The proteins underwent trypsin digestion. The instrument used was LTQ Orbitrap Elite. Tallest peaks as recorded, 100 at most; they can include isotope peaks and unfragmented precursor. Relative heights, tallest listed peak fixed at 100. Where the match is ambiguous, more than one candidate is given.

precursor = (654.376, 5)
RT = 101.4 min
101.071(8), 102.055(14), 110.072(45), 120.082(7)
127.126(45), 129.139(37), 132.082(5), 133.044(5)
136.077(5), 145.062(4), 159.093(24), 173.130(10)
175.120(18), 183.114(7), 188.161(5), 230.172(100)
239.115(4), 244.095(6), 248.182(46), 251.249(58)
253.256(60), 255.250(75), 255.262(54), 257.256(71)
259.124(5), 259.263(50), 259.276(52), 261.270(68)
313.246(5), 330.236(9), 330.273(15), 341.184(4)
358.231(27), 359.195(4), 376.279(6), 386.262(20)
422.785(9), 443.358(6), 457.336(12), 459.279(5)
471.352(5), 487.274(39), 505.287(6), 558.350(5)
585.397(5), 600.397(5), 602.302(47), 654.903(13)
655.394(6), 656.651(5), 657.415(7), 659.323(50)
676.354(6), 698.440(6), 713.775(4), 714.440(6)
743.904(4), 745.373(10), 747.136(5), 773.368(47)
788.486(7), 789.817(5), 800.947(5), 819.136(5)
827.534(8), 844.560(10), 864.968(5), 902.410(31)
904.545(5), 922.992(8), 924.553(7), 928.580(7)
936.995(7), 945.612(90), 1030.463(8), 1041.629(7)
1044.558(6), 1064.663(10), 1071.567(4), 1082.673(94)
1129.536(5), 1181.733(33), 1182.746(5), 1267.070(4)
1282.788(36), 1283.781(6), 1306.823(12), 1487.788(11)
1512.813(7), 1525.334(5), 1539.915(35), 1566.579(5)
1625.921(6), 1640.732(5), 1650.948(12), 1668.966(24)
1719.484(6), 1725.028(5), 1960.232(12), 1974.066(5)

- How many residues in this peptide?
  24 amino acid residues.

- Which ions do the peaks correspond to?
  y1 (175.120); y6 (844.560); y6^2 (422.785); y7 (945.612); y8 (1082.673); y9 (1181.733); y10 (1282.788); y11^2 (698.440); y13 (1539.915); y14 (1668.966); y16^3 (713.775); b1 (358.231); b2 (487.274); b3 (602.302); b4 (659.323); b5 (773.368); b6 (902.410); b7 (1030.463); b8 (1129.536); b9^2 (743.904); b11^2 (864.968); b13^2 (936.995); y6-NH3 (827.534); y7-NH3 (928.580); y8-H2O (1064.663); y14-H2O (1650.948); a1 (330.236); a2 (459.279); a5 (745.373); internal GS (145.062); internal HT (239.115); internal NE (244.095); internal GSLT (359.195); internal K[TMT6plex]I-CO (443.358); internal VK[TMT6plex] (457.336); internal K[TMT6plex]I (471.352); internal QVK[TMT6plex] (585.397); internal K[TMT6plex]IE (600.397); internal K[TMT6plex]IEG (657.415); internal EQVK[TMT6plex] (714.440); Imm-Q (101.071); Imm-E (102.055); Imm-H (110.072); tag ion (230.172); reporter ion (127.126); reporter ion (129.139); y9 iso1 (1182.746); y10 iso1 (1283.781)

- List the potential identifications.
  * [TMT6plex]-QEN[Deamidated]GNEQVK[TMT6plex]IEGSLTVHTAAK[TMT6plex]GLR (prob. 99%)

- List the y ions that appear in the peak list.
  y1, y6, y7, y8, y9, y10, y11, y13, y14 and y16.